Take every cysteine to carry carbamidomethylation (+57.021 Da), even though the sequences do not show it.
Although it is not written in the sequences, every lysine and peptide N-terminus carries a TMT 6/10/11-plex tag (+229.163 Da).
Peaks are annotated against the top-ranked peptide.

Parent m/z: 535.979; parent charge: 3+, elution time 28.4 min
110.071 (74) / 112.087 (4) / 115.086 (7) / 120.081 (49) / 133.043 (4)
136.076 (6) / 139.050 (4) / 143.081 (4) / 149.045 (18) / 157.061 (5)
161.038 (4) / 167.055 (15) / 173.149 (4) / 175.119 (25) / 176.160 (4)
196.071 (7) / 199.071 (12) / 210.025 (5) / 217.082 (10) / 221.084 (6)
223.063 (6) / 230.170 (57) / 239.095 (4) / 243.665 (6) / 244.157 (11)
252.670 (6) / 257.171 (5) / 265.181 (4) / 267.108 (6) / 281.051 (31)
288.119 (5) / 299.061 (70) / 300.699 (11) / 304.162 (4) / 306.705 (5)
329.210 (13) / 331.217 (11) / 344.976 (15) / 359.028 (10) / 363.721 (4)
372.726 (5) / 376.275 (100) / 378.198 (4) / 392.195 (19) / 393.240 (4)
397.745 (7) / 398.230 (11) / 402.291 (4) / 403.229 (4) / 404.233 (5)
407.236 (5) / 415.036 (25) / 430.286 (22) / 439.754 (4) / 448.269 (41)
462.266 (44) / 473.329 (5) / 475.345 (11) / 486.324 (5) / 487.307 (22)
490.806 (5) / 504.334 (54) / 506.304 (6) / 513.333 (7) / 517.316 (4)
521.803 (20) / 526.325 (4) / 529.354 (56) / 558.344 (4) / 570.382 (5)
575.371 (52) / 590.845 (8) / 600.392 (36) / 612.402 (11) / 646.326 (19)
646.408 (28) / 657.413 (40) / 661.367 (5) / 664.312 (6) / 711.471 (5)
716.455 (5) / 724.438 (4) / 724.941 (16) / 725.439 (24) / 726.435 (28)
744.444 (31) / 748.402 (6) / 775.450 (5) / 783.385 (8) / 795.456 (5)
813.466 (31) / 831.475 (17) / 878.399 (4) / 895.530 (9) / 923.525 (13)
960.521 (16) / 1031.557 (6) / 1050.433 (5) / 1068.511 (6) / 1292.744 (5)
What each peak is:
376.275 y1
504.334 y2
252.670 y2^2
575.371 y3
646.408 y4
775.450 y5
331.217 b1
430.286 b2
529.354 b3
600.392 b4
657.413 b5
744.444 b6
831.475 b7
960.521 b8
1031.557 b9
486.324 y2-H2O
487.307 y2-NH3
244.157 y2-NH3^2
558.344 y3-NH3
726.435 b6-H2O
813.466 b7-H2O
402.291 a2
288.119 internal-SEA
230.170 tag ion
First choice: TVVAGSSEAAQK (confidence 0.99)
Mods: only the fixed ones; Molecular formula: C63[13C]8H122N16[15N]2O23; Backbone bonds with an ion: 11 of 11; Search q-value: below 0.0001; Source protein: Putative hydrolase DDAH2 (Ddah2, Q99LD8); Residues: 183-194; Order not fixed by the main ion series: none

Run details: organism=Mus musculus. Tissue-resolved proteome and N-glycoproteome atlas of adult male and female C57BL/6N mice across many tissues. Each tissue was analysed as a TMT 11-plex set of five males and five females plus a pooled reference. Recorded for this sample: strain: C57BL/6N; sex: male and female mixed in TMT set. Protease: trypsin. Setup: Orbitrap Exploris 240, HCD.